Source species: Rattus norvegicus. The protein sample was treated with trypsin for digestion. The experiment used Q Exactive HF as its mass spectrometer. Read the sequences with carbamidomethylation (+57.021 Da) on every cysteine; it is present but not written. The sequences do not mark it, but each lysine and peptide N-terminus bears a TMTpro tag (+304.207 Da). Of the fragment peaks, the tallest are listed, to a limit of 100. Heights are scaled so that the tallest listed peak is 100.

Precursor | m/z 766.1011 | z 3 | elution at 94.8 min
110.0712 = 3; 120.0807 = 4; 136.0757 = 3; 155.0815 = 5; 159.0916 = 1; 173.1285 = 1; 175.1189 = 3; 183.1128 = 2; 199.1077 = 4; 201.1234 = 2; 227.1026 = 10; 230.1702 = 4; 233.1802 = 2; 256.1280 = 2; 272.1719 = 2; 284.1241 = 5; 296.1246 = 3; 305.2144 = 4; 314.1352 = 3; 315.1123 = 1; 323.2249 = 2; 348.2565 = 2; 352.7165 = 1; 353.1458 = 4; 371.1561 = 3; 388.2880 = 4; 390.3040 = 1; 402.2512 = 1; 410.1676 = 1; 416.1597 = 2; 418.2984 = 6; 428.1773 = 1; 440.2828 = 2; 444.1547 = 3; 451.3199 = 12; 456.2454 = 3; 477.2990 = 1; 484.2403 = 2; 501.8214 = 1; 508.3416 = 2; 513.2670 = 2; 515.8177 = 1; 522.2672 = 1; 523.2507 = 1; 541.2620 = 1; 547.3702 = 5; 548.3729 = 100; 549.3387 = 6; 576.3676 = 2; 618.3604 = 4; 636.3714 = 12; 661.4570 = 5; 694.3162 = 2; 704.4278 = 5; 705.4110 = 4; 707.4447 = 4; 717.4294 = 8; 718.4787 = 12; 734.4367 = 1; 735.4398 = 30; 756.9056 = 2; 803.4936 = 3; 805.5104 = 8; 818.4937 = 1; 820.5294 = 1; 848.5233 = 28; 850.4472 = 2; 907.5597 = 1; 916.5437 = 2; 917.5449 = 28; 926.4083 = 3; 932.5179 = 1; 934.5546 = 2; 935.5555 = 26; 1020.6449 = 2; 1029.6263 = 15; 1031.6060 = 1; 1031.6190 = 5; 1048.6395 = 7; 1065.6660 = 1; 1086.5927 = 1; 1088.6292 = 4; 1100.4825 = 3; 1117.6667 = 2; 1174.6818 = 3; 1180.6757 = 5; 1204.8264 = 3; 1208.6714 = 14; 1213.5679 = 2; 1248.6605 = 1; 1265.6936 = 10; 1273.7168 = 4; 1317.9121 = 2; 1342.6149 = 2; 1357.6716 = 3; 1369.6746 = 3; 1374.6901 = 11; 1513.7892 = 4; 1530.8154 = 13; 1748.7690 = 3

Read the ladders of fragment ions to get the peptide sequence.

The neutral mass is 2295.281 Da for the 3+ precursor at m/z 766.1011.

For the y series, read from the C-terminus and start from water plus a proton (19.018):
y1 451.3199: +432.3021 = K(+304.21)
y2 548.3729: +97.0530 = P
y3 661.4570: +113.0841 = L/I
y4 718.4787: +57.0217 = G
y5 805.5104: +87.0317 = S
y6 934.5546: +129.0442 = E
y7 1031.6060: +97.0514 = P
y8 1088.6292: +57.0232 = G
y9 1248.6605: +160.0313 = C(+57.02)
The last y ion falls 1047.63 short of MH+, which corresponds to residues left unassigned

b ions read from the N-terminal end; the starting point is a proton (1.007):
b1 418.2984: +417.2911 = L/I with the terminal +304.21
b2 549.3387: +131.0403 = M
b3 636.3714: +87.0327 = S
b4 735.4398: +99.0684 = V
b5 848.5233: +113.0835 = L/I
b6 935.5555: +87.0322 = S
b7 1048.6395: +113.0840 = L/I
b8 1208.6714: +160.0319 = C(+57.02)
b9 1265.6936: +57.0222 = G

Peptide match LMSVLSLCGPESGLPK; calc. mass 2295.283 Da. The ladders do not distinguish L from I.

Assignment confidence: 0.99
Annotated peaks: {"548.3729": "y2", "735.4398": "b4", "917.5449": "b6-H2O", "848.5233": "b5", "935.5555": "b6", "1208.6714": "b8", "451.3199": "y1", "718.4787": "y4", "636.3714": "b3", "1265.6936": "b9", "227.1026": "int. PE", "805.5104": "y5", "717.4294": "b4-H2O", "1048.6395": "b7", "418.2984": "b1", "549.3387": "b2", "155.0815": "int. GP", "284.1241": "int. GPE", "661.4570": "y3", "1180.6757": "a8", "305.2144": "whole tag", "707.4447": "a4", "1088.6292": "y8", "618.3604": "b3-H2O", "199.1077": "int. PE-CO", "296.1246": "int. PES-H2O", "371.1561": "int. GPES", "314.1352": "int. PES", "444.1547": "int. CGPE", "484.2403": "int. PESGL", "1020.6449": "a7", "934.5546": "y6", "916.5437": "y6-H2O", "201.1234": "int. LS", "183.1128": "int. LS-H2O", "1031.6060": "y7", "1248.6605": "y9", "173.1285": "int. LS-CO", "390.3040": "a1", "907.5597": "a6", "315.1123": "int. CGP", "820.5294": "a5"}